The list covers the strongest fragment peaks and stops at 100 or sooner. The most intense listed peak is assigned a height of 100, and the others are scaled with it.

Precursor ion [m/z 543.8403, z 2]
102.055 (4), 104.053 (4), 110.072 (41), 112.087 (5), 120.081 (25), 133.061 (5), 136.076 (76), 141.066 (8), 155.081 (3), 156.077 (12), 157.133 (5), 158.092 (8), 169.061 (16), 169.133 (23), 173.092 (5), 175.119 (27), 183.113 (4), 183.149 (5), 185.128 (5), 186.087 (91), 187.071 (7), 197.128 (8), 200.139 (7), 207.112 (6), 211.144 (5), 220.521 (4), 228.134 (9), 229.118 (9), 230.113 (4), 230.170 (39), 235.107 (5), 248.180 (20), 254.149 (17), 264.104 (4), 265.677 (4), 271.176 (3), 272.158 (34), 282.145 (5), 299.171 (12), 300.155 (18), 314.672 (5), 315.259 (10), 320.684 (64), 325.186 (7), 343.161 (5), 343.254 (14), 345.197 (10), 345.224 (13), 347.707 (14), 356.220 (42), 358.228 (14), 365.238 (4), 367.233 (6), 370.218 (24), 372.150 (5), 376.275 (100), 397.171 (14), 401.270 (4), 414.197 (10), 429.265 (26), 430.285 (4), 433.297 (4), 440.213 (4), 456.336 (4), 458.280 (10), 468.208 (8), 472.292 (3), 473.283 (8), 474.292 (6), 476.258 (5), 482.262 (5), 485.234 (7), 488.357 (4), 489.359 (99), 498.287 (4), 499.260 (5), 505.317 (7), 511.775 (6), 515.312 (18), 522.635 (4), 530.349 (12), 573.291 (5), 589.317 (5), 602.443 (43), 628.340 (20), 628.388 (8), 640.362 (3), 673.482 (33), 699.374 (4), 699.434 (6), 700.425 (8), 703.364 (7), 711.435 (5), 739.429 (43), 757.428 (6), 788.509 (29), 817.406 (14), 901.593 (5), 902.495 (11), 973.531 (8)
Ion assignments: 158.09 -> a2; 169.06 -> b2-NH3; 186.09 -> b2; 230.17 -> intact tag; 271.18 -> a3; 282.15 -> b3-NH3; 299.17 -> b3; 300.16 -> internal LDA; 343.16 -> internal NLD; 376.28 -> y1; 397.17 -> b4-NH3; 414.20 -> b4; 468.21 -> b5-NH3; 485.23 -> b5; 489.36 -> y2; 602.44 -> y3; 673.48 -> y4; 788.51 -> y5; 901.59 -> y6
Peptide matches:
* ANLDALLK(+229.16)	very high, 99%
Formula: C46[13C]4H88N11[15N]O14; Monoisotopic mass: 1085.6647 Da; Precursor mass error: +1.2 ppm; Backbone bonds with an ion: 6 of 7; Measured neutral mass: 1085.666 Da

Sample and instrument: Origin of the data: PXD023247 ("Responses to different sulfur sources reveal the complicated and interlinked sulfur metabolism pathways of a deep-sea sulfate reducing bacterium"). Species: Oceanidesulfovibrio marinus. enzyme=trypsin. Spectra were acquired by HCD fragmentation; the instrument was Q Exactive Plus.